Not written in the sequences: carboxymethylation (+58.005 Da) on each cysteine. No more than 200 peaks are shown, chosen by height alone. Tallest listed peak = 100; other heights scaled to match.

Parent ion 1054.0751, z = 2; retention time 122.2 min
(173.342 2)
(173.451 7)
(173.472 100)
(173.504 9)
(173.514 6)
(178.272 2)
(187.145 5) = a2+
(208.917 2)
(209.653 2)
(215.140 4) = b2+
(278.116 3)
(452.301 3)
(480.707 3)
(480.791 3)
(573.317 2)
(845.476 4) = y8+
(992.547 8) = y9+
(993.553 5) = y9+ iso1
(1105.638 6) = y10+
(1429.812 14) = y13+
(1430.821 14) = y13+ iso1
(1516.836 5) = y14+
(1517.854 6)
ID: TIVNYSPNLIFSGIEAIQK
P(correct): 90%
PTMs: none
Theoretical neutral mass: 2106.1361 Da
Intensity explained: 30%
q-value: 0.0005
Precursor neutral mass: 2106.136 Da

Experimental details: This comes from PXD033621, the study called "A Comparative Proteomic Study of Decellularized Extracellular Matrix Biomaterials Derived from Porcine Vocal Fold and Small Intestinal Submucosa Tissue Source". Taxonomy: Sus scrofa. Experimental condition: material: small intestinal submucosa; treatment: decellularized (commercial). Peptides were produced with trypsin as the protease. Data were collected on Orbitrap Fusion.